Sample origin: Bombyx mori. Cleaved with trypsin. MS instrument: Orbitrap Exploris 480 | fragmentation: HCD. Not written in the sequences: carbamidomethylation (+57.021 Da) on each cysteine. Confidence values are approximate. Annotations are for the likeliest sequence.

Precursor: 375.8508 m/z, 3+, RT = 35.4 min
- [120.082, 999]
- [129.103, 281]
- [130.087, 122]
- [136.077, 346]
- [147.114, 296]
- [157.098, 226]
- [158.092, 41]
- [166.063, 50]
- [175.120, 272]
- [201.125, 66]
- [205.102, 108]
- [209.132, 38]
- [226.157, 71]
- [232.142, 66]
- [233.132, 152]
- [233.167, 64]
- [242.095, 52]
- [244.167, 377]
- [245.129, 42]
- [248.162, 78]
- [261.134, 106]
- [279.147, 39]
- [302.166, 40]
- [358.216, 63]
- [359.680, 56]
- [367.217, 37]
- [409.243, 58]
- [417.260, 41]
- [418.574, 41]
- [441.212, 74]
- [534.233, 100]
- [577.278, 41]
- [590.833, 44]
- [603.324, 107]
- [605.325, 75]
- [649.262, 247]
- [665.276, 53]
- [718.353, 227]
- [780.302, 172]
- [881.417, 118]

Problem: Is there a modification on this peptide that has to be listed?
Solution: Yes, the peptide has deamidation on N4.

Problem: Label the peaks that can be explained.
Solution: 175.120 (y1 +R) | 417.260 (y3 +NK) | 209.132 (y3++) | 603.324 (y5 +GE) | 302.166 (y5++) | 718.353 (y6 +N(+0.98)) | 359.680 (y6++) | 881.417 (y7 +Y) | 441.212 (y7++) | 245.129 (b2 +FP) | 158.092 (y1-NH3) | 120.082 (Imm-F) | 136.077 (Imm-Y)

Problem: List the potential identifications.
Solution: FPYN(+0.98)GENKR
Assignment confidence: 0.98
Alternatives: none